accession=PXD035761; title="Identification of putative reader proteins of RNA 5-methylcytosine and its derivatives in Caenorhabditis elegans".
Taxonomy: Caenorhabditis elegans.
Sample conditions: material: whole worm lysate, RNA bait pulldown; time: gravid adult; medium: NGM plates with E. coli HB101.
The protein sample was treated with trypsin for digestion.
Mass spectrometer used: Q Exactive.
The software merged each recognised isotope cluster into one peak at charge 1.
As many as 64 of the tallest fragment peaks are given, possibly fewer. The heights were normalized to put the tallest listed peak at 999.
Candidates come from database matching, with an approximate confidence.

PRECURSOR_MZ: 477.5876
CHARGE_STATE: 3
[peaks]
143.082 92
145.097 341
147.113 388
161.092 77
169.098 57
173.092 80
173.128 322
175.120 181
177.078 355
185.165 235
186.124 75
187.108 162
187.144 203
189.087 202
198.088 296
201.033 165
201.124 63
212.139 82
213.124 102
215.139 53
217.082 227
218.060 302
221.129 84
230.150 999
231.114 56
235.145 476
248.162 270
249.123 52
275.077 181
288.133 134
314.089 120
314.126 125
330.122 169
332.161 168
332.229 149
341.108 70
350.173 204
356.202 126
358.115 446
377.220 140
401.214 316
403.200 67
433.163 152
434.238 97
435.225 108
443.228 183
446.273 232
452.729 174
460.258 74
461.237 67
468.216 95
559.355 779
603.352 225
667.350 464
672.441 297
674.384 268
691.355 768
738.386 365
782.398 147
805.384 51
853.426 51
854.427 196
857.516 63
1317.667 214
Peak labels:
y1 +K	147.11
y2 +K[Carbamidomethyl]	332.23
y3 +N	446.27
y4 +L	559.36
y5 +I	672.44
y7 +NA	857.52
y11	1317.67
b2 +LS	201.12
a2	173.13
Peptide call: LSEEDNAILNK[Carbamidomethyl]K, probability 0.75 or LSEEDNAILNKK[Carbamidomethyl], probability 0.15
Taxon: Caenorhabditis elegans